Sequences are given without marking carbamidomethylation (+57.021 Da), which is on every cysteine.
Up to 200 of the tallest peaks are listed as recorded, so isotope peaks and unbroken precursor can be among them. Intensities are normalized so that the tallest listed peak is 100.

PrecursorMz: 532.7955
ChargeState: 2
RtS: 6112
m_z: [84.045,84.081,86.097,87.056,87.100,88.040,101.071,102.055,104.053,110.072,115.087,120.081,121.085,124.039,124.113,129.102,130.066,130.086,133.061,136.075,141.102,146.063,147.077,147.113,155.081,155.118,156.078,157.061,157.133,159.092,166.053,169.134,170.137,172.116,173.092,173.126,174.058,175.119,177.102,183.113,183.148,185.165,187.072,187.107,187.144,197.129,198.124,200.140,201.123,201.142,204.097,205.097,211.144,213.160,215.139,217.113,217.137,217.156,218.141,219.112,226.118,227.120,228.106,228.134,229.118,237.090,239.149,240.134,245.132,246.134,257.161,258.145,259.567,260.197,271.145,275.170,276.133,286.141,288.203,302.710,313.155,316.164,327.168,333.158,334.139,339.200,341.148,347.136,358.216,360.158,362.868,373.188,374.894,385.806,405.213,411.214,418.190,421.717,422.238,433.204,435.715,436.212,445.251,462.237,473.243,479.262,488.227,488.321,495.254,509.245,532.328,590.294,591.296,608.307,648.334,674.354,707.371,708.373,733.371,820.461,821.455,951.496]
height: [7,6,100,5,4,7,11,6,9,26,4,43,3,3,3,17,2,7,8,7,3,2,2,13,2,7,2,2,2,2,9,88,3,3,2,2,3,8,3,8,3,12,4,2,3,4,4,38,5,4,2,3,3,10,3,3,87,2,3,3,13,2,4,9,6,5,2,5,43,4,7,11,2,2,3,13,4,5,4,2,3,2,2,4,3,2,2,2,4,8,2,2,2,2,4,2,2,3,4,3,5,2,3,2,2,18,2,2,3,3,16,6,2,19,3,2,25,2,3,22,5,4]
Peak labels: 147.113: y1; 275.170: y2; 422.238: y3; 479.262: y4; 240.134: y4(2+); 608.307: y5; 707.371: y6; 820.461: y7; 951.496: y8; 245.132: b2; 358.216: b3; 129.102: y1-H2O; 130.086: y1-NH3; 257.161: y2-H2O; 258.145: y2-NH3; 405.213: y3-NH3; 462.237: y4-NH3; 590.294: y5-H2O; 217.137: a2; 177.102: int. GF-CO; 185.165: int. IV-CO; 187.072: int. EG; 201.123: int. VE-CO; 205.097: int. GF; 213.160: int. IV; 229.118: int. VE; 276.133: int. FQ; 286.141: int. VEG; 333.158: int. GFQ; 334.139: int. EGF; 433.204: int. VEGF; 473.243: int. MIVE; 84.045: imm(E-H2O); 84.081: imm(K-NH3); 86.097: imm(L/I); 101.071: imm(Q); 102.055: imm(E); 104.053: imm(M); 120.081: imm(F); 87.100: imm(L/I) M+1; 121.085: imm(F) M+1; 218.141: a2 M+1; 246.134: b2 M+1; 591.296: y5-H2O M+1; 708.373: y6 M+1
Candidate: LMIVEGFQK (99%)
Monoisotopic mass: 1063.5736 Da; Error: +2.7 ppm; Precursor neutral mass: 1063.576 Da

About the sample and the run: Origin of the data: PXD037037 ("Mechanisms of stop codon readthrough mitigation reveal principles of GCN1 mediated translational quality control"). The study's record names Caenorhabditis elegans and Homo sapiens. Proteolysis: trypsin. Precursors were fragmented using HCD; instrument: Q Exactive HF.